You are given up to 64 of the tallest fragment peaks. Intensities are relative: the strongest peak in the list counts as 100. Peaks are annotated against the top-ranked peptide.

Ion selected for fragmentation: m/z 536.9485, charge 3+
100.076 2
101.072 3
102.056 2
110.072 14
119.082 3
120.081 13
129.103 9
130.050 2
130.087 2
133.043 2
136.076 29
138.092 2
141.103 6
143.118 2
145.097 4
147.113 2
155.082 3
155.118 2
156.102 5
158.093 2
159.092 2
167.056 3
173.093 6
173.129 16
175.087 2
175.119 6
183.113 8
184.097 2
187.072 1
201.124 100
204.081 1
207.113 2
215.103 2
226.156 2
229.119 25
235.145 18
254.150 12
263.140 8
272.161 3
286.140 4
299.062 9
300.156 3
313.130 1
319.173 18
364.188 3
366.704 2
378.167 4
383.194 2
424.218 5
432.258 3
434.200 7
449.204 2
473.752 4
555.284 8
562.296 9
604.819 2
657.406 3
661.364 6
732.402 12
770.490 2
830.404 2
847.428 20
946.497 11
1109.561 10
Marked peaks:
imm. Y 136.076
int. AT-28 145.097
int. AT-18 155.082
y1-17 158.093
int. AT 173.093
y1 175.119
int. DA 187.072
a2 201.124
int. VD 215.103
b2 229.119
int. VY-28 235.145
int. VY 263.140
a3 272.161
int. VDA 286.140
b3 300.156
y3 319.173
int. TVY 364.188
y7^2 366.704
int. YVD 378.167
b4-18 383.194
y8^2 424.218
y4 434.200
int. YVDA 449.204
y9^2 473.752
y10^2 555.284
y5 562.296
y11^2 604.819
y6 661.364
y7 732.402
y8-17 830.404
y8 847.428
y9 946.497
y10 1109.561
Likeliest peptide: DLATVYVDAVKDSGR
Probability: 99%
Mods: none; Formula: C69H113N19O25; Calculated monoisotopic mass: 1607.8155 Da; Precursor error: +5.1 ppm; Explained intensity: 71%; Bonds covered: 12 of 14; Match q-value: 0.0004; Organism: Equus caballus; Measured neutral mass: 1607.824 Da; Residues whose order the peaks leave open: D1-L2, S13-G14

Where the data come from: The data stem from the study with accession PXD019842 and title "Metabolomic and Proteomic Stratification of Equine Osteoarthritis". Species of origin: Equus caballus. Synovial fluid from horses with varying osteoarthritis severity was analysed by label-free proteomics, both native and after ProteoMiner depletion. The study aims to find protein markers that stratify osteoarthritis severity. The sample: material: synovial fluid; extract: native (no depletion). Protease for the digest: trypsin. Instrument: Q Exactive.